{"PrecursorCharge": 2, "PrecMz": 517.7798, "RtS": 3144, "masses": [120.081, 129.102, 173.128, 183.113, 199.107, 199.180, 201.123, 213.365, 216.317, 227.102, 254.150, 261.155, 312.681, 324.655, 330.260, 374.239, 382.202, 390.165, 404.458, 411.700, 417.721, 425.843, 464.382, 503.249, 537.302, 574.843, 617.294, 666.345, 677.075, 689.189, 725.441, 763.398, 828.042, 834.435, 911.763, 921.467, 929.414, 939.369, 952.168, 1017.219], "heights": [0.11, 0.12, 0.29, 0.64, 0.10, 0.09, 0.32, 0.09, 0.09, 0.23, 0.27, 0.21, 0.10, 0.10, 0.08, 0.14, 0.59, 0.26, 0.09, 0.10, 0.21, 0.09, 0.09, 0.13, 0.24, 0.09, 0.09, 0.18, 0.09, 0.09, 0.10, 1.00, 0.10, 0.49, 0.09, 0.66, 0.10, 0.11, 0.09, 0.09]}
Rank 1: LSAPEYINK [very strong, 99%]
Mods: none
Precursor mass error: +0.6 ppm
Intensity explained: 76%
Bond coverage: 7 of 8
Source protein: Uncharacterized protein (CHLRE_02g107850v5, A8I3T3)
Protein positions: 109-117
Neutral mass: 1033.545 Da
Order not shown by the fragments: N8-K9
Labelled peaks: y2 = 261.155, y3 = 374.239, y4 = 537.302, y5 = 666.345, y6 = 763.398, y6++ = 382.202, y7 = 834.435, y7++ = 417.721, y8 = 921.467, b2 = 201.123, y1-H2O = 129.102, b2-H2O = 183.113, b3-H2O = 254.150, a2 = 173.128, int(PE-CO) = 199.107, int(PE) = 227.102, int(PEY) = 390.165, int(PEYI) = 503.249, int(PEYIN) = 617.294

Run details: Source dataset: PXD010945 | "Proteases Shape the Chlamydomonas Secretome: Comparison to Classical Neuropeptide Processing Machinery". Sample organism: Chlamydomonas reinhardtii. Conditions of this sample: material: soluble secretome of mating gametes; extract: SDS-PAGE gel slice, tryptic digest. The protease here was trypsin. The instrument was Orbitrap Fusion.